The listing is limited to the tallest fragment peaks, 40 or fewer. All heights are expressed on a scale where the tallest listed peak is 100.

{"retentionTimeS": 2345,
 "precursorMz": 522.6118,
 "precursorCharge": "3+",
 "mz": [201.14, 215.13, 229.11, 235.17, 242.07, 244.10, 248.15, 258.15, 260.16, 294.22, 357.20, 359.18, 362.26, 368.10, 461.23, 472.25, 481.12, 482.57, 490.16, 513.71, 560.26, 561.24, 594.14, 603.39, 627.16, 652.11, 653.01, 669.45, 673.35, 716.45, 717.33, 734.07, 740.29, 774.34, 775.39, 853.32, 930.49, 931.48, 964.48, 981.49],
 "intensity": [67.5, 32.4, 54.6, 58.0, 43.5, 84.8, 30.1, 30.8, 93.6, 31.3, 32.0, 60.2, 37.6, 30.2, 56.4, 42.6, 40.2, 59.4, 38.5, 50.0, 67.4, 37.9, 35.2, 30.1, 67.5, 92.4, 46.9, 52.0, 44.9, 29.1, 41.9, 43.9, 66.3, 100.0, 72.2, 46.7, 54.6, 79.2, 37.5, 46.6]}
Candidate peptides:
- LDDQIQIIHDDLK, 99%
Modifications: none | Molecular formula: C68H112N18O24 | Calculated monoisotopic mass: 1564.8097 Da | Precursor mass error: +2.5 ppm | Neutral mass: 1564.814 Da
Matched peaks: 260.16: y2 | 201.14: a2 | 627.16: y5 | 740.29: y6 | 229.11: b2 | 669.45: y11^2 | 853.32: y7 | 981.49: y8 | 472.25: b4 | 490.16: y4 | 357.20: b6^2

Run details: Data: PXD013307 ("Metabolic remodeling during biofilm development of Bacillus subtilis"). The sample is from Bacillus subtilis subsp. subtilis NCIB 3610 = ATCC 6051 = DSM 10. Experimental condition: strain: NCIB 3610; material: pellicle biofilm cells; time: 32 h. The proteins were cleaved with trypsin. Fragment ions were generated by HCD. Fragments were measured at unit resolution, so match them within 0.5 m/z.